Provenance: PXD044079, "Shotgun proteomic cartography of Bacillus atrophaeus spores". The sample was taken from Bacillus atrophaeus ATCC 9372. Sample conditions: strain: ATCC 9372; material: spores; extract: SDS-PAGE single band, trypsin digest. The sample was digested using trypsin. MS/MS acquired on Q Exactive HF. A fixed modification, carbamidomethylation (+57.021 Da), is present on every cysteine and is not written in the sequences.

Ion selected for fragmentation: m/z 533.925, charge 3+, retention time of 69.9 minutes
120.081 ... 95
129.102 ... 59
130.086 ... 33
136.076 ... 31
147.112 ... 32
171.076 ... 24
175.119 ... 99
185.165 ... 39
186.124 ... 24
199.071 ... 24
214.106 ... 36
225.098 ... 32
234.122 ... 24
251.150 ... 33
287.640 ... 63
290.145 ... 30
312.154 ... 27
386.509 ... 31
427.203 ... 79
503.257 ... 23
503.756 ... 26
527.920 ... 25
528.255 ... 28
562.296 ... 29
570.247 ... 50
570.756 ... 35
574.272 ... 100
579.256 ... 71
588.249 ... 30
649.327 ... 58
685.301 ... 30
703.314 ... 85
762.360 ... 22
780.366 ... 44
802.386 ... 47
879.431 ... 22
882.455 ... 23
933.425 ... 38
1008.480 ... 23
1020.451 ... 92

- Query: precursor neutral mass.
  The calculation (m/z − 1.00728) × 3 returns 1598.753 Da.

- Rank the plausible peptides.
  ESIIHSMVEFHDR [confident]

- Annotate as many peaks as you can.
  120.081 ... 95 imm. F
129.102 ... 59 ?
130.086 ... 33 ?
136.076 ... 31 ?
147.112 ... 32 ?
171.076 ... 24 ?
175.119 ... 99 y_1+
185.165 ... 39 ?
186.124 ... 24 ?
199.071 ... 24 b_2-H2O+
214.106 ... 36 y_3++
225.098 ... 32 int HS
234.122 ... 24 ?
251.150 ... 33 int IH
287.640 ... 63 y_4++
290.145 ... 30 y_2+
312.154 ... 27 b_3-H2O+
386.509 ... 31 ?
427.203 ... 79 y_3+
503.257 ... 23 ?
503.756 ... 26 ?
527.920 ... 25 prec-H2O+++
528.255 ... 28 prec-H2O+++ isotope
562.296 ... 29 b_5-H2O+
570.247 ... 50 ?
570.756 ... 35 ?
574.272 ... 100 y_4+
579.256 ... 71 y_9++
588.249 ... 30 ?
649.327 ... 58 b_6-H2O+
685.301 ... 30 y_5-H2O+
703.314 ... 85 y_5+
762.360 ... 22 ?
780.366 ... 44 b_7-H2O+
802.386 ... 47 y_6+
879.431 ... 22 b_8-H2O+
882.455 ... 23 ?
933.425 ... 38 y_7+
1008.480 ... 23 b_9-H2O+
1020.451 ... 92 y_8+